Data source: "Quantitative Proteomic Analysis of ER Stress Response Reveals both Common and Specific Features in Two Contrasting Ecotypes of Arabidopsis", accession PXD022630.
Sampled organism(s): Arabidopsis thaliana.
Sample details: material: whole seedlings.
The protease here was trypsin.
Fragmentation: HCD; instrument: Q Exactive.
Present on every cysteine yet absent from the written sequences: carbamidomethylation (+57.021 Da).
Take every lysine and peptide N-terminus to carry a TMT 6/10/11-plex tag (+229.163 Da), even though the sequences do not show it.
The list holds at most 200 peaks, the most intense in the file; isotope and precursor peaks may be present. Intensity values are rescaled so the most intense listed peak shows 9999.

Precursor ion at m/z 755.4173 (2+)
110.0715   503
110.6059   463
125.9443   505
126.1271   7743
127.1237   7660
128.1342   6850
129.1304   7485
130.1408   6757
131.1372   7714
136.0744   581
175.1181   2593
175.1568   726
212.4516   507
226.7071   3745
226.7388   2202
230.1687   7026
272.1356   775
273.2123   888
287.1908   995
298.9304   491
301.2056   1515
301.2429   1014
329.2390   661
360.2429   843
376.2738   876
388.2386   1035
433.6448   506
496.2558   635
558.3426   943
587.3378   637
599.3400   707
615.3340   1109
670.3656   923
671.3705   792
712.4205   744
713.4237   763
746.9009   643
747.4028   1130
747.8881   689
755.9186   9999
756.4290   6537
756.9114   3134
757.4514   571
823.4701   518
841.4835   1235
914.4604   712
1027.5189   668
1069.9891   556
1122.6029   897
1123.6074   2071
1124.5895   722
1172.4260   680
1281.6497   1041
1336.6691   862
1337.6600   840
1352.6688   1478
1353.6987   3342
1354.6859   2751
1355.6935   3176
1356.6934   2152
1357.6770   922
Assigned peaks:
m/z 175.12: y1+
m/z 670.37: y6+
m/z 301.21: b1+
m/z 388.24: b2+
m/z 599.34: b4+
m/z 712.42: b5+
m/z 1122.60: b9+
m/z 272.14: y2-NH3+
m/z 273.21: a1+
m/z 360.24: a2+
m/z 746.90: precursor-NH3++
m/z 496.26: int(PANVN)
m/z 230.17: cleaved tag
m/z 126.13: reporter
m/z 127.12: reporter
m/z 128.13: reporter
m/z 129.13: reporter
m/z 130.14: reporter
m/z 131.14: reporter
m/z 671.37: y6+ 13C
m/z 747.40: precursor-NH3++ 13C
Candidate peptides: {"ASPNIQPANVNR": "confident, 99%"}
Theoretical neutral mass: 1508.8262 Da | Share of listed intensity explained: 51% | Backbone bonds with an ion: 7 of 11